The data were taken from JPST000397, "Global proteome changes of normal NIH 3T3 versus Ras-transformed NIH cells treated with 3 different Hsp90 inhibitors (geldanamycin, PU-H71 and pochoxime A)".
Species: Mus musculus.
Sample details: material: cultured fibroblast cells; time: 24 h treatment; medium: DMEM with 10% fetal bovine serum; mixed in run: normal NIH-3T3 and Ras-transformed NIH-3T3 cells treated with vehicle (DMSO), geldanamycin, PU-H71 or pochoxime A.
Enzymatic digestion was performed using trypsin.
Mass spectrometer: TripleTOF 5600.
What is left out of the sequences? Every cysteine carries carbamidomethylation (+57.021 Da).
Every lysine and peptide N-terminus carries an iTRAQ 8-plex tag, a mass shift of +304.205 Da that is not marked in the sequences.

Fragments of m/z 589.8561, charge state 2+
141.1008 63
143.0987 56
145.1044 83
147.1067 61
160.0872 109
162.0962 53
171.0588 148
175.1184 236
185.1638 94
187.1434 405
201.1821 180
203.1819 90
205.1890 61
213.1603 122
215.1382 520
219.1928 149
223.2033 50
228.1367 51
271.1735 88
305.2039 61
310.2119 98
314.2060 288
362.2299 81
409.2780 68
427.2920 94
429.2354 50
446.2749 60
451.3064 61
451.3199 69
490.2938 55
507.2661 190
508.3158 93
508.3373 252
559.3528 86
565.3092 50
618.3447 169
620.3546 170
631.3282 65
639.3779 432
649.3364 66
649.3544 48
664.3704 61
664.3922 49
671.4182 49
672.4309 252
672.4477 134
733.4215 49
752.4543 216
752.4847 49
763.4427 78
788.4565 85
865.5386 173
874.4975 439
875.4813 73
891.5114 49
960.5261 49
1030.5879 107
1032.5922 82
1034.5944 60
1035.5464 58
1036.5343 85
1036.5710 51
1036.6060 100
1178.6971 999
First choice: SDLLSAIR, probability 90%
Molecular formula: C44[13C]7H91N14[15N]O16
Theoretical neutral mass: 1177.6973 Da
Precursor mass error: +0.3 ppm
Matched intensity: 23%
Bonds covered: 5 of 7
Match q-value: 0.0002
Protein: Actin-binding protein WASF2 (Wasf2, Q8BH43)
Species: Mus musculus
Order not fixed by the main ion series: S1-D2, S5-A6
Fragment ions:
175.1184	y1
271.1735	y2-NH3
446.2749	y4
507.2661	b2
559.3528	y5
620.3546	b3
672.4477	y6
891.5114	b6
1178.6971	parent